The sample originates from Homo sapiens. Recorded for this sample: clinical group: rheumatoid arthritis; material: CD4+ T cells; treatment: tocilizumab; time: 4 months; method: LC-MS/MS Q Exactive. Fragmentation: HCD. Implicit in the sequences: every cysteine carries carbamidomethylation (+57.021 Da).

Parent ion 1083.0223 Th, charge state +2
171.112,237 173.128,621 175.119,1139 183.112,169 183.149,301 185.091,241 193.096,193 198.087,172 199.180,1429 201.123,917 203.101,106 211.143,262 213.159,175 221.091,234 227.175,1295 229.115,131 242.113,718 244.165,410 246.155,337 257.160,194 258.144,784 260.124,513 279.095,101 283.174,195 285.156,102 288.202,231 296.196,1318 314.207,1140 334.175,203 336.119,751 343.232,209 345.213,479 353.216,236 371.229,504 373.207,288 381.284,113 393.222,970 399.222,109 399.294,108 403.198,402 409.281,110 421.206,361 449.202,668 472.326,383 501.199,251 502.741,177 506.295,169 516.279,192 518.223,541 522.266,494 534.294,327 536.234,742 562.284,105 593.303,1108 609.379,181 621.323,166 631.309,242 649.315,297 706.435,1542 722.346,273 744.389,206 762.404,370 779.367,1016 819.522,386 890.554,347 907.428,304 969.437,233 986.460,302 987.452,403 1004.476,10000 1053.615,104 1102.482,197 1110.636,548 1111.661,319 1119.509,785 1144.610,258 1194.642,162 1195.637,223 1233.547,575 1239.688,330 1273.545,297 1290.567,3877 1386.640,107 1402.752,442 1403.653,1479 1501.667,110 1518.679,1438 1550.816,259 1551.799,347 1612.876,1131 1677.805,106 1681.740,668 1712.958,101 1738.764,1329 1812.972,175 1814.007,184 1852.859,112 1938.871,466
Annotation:
175.119  y1 +R
246.155  y2 +A
393.222  y3 +F
522.266  y4 +E
593.303  y5 +A
722.346  y6 +E
779.367  y7 +G
907.428  y8 +Q
1004.476  y9 +P
1119.509  y10 +D
1233.547  y11 +N
1290.567  y12 +G
1403.653  y13 +I
1518.679  y14 +D
1681.740  y15 +Y
1738.764  y16 +G
1938.871  y18 +SL
227.175  b2 +LI
314.207  b3 +S
762.404  b7
986.460  y9-H2O
987.452  y9-NH3
1102.482  y10-NH3
1273.545  y12-NH3
296.196  b3-H2O
409.281  b4-H2O
744.389  b7-H2O
199.180  a2
171.112  LG internal
173.128  IS-CO internal
183.112  IS-H2O internal
193.096  GY-CO internal
201.123  IS internal
221.091  GY internal
258.144  SLG internal
279.095  YD internal
285.156  IGN internal
334.175  LGY internal
336.119  GYD internal
371.229  ISLG internal
421.206  SLGY internal
449.202  LGYD internal
Assignment: LISLGYDIGNDPQGEAEFAR
Estimated probability: 0.99
Other possibilities: none close
PTMs: none
Calculated monoisotopic mass: 2164.0437 Da
Precursor error: -6.3 ppm
Intensity explained: 70%
Measured neutral mass: 2164.030 Da
Residues the ladder does not order: none